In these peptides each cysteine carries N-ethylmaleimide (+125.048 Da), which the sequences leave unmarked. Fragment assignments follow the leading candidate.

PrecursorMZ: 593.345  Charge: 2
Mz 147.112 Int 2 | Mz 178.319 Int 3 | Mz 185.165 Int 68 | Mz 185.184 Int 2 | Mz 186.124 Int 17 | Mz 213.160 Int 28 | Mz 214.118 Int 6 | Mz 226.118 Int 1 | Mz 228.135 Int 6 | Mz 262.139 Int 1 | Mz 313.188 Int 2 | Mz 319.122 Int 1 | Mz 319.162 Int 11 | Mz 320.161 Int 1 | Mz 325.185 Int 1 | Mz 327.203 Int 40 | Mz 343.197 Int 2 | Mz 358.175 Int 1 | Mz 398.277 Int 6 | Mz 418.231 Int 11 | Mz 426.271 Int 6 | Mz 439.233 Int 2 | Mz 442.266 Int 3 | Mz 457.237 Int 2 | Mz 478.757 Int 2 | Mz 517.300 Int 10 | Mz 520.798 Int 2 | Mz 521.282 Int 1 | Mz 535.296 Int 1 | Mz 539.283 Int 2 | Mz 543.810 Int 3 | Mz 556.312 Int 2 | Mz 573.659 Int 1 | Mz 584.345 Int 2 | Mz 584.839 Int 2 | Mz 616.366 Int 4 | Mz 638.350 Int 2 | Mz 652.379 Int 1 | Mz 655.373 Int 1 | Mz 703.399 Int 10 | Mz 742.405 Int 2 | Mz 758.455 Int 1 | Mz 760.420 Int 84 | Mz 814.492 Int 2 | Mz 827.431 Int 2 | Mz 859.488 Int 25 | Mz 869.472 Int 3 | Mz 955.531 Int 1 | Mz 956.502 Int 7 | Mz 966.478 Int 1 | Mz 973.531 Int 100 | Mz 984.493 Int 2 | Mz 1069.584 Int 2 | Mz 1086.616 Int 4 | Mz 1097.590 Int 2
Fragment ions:
| m/z | ion |
|---|---|
| 973.531 | y_10 |
| 760.420 | y_8 |
| 185.165 | a_2 |
| 327.203 | b_3 |
| 213.160 | b_2 |
| 859.488 | y_9 |
| 186.124 | internal-NV-28 |
| 319.162 | y_3 |
| 418.231 | y_4 |
| 517.300 | y_5 |
| 703.399 | y_7 |
| 956.502 | y_10-17 |
| 214.118 | internal-NV |
| 228.135 | internal-IN |
| 426.271 | b_4 |
| 398.277 | a_4 |
| 1086.616 | y_11 |
| 616.366 | y_6 |
| 543.810 | y_11^2+ |
| 343.197 | y_7-18^2+ |
| 1069.584 | y_11-17 |
| 742.405 | y_8-18 |
| 478.757 | y_10-17^2+ |
| 147.112 | y_1 |
| 584.345 | parent-18^2+ |
| 584.839 | parent-17^2+ |
| 535.296 | y_11-17^2+ |
| 358.175 | internal-NVGS |
| 262.139 | y_2 |
Best candidate: VINVGSVVVGDK (confidence 99%)
Chemical formula: C52H92N14O17; Theoretical neutral mass: 1184.6765 Da; Observed mass: 1184.675 Da

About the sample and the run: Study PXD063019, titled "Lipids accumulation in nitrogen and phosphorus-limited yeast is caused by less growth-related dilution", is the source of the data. Organisms in this study: Yarrowia lipolytica and Rhodotorula toruloides. Sample conditions: strain: IFO0880; material: cells; method: label-free data-dependent acquisition, Orbitrap Fusion Lumos. The protease here was trypsin. Peptide fragmentation: HCD.